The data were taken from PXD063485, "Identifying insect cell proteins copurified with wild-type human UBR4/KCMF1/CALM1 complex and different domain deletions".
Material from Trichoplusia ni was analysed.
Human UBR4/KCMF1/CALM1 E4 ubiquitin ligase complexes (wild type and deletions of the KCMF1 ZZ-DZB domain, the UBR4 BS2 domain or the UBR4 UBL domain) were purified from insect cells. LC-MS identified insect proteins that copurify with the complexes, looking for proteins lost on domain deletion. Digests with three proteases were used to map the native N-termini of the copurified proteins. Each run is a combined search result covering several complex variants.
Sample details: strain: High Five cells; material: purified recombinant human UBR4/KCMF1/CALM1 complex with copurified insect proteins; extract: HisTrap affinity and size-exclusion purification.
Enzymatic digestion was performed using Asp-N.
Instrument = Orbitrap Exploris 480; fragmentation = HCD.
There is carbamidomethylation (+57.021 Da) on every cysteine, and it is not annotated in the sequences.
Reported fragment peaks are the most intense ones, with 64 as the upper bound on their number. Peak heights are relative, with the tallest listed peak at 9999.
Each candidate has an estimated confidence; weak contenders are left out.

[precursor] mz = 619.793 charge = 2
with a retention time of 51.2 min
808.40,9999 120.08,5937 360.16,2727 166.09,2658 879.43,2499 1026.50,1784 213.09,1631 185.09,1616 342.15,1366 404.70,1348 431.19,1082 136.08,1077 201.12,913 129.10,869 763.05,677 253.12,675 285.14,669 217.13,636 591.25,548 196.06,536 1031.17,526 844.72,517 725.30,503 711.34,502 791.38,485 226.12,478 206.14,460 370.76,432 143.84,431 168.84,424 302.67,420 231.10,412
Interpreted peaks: 120.08 imm. F | 136.08 imm. Y | 185.09 a2 | 213.09 b2 | 226.12 internal-PQ | 342.15 b3-H2O | 360.16 b3 | 404.70 y7++ | 431.19 b4 | 711.34 y6 | 808.40 y7 | 879.43 y8 | 1026.50 y9
Proposed peptide: DPFAPQTSRGY
Confidence: 0.90
Mods: none
Chemical formula: C55H79N15O18
Monoisotopic mass: 1237.5728 Da
Explained intensity: 71%
Backbone bonds with an ion: 4 of 10
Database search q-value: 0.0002
Source protein: Rab5 GDP/GTP exchange factor isoform X1 (LOC113504389, A0A7E5WP38)
Measured neutral mass: 1237.571 Da